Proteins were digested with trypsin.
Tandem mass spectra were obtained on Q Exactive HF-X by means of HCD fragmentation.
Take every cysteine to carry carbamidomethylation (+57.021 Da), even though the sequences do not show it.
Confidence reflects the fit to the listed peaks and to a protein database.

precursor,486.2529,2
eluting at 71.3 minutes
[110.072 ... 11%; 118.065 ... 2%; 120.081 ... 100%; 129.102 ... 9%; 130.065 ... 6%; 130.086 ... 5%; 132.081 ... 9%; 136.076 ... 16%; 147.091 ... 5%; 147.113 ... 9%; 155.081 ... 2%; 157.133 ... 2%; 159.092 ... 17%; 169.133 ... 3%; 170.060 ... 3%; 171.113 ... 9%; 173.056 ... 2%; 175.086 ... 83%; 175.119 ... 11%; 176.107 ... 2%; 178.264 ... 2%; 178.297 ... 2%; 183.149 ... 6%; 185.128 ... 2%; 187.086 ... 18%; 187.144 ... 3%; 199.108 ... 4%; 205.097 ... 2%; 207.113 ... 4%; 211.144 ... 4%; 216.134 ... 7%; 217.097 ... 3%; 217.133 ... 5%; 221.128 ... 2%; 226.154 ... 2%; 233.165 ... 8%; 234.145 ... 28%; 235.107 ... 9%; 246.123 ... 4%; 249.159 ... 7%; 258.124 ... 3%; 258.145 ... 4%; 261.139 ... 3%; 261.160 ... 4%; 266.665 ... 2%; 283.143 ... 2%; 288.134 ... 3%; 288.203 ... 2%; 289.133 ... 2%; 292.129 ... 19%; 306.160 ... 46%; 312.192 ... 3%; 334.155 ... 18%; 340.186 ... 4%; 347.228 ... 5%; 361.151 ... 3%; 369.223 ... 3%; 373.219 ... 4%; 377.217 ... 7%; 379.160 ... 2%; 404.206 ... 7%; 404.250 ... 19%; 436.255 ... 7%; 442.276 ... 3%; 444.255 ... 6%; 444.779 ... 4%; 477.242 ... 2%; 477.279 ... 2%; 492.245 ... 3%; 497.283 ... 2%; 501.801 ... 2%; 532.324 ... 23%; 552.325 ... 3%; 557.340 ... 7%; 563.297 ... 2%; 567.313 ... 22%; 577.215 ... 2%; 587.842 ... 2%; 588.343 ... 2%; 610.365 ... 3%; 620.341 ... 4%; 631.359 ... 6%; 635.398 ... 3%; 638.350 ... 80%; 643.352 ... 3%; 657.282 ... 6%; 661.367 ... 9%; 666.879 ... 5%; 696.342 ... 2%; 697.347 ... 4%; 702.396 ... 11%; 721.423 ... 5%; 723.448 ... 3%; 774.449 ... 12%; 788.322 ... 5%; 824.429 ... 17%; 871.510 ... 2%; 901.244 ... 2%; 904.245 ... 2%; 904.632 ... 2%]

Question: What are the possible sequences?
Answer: FWAYGLSK
Chance of being right: 99%

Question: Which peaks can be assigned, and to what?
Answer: 120.081 immonium F; 129.102 y1-H2O+; 130.086 y1-NH3+; 136.076 immonium Y; 147.113 y1+; 159.092 immonium W; 171.113 int. GL; 207.113 int. AY-CO; 216.134 y2-H2O+; 234.145 y2+; 235.107 int. AY; 258.124 int. WA; 258.145 int. GLS; 292.129 int. AYG; 306.160 a2+; 334.155 b2+; 347.228 y3+; 404.206 y7-NH3++; 404.250 y4+; 477.242 precursor-H2O++; 567.313 y5+; 620.341 y6-H2O+; 638.350 y6+; 824.429 y7+
Apparently also in the isolation window: FTLLQPPR [z=2] - 175.119 y1+; 369.223 y3+; 497.283 y4+; 610.365 y5+; 723.448 y6+